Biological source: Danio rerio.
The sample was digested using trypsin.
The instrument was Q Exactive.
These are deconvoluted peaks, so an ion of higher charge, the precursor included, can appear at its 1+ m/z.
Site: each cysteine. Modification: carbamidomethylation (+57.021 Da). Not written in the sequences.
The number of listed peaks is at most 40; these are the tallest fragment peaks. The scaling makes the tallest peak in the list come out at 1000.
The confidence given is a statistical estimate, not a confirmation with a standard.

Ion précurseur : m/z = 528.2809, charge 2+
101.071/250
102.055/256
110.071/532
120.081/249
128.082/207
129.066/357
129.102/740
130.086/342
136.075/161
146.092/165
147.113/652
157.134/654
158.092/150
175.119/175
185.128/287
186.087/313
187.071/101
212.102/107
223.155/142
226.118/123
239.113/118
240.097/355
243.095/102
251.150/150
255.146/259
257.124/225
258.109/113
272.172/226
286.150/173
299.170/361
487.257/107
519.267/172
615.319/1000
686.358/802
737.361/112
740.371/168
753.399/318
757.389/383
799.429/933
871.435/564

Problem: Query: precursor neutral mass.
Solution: It comes to 1054.547 Da, via (m/z − 1.00728) × 2.

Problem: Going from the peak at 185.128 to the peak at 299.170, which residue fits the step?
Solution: With a residue mass of 114.043, asparagine (N) matches the gap of 114.042.

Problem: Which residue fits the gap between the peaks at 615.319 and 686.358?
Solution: The peaks are 71.039 apart, matching alanine (A) with residue mass 71.037.

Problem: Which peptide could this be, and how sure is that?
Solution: AINAAGASQPR
Certainty: very high, 99%
Close rivals: n/a

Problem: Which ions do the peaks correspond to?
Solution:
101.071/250 immonium Q
102.055/256 unknown
110.071/532 unknown
120.081/249 unknown
128.082/207 unknown
129.066/357 int AG
129.102/740 unknown
130.086/342 unknown
136.075/161 unknown
146.092/165 unknown
147.113/652 unknown
157.134/654 a2
158.092/150 y1-NH3
175.119/175 y1
185.128/287 b2
186.087/313 int NA
187.071/101 unknown
212.102/107 unknown
223.155/142 unknown
226.118/123 int QP
239.113/118 unknown
240.097/355 unknown
243.095/102 unknown
251.150/150 unknown
255.146/259 y2-NH3
257.124/225 int NAA
258.109/113 unknown
272.172/226 y2
286.150/173 unknown
299.170/361 b3
487.257/107 y4
519.267/172 unknown
615.319/1000 y6
686.358/802 y7
737.361/112 unknown
740.371/168 y8-NH3
753.399/318 unknown
757.389/383 y8
799.429/933 unknown
871.435/564 y9

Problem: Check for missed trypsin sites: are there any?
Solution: No.

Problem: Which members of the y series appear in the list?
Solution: y1, y2, y4, y6, y7, y8 and y9.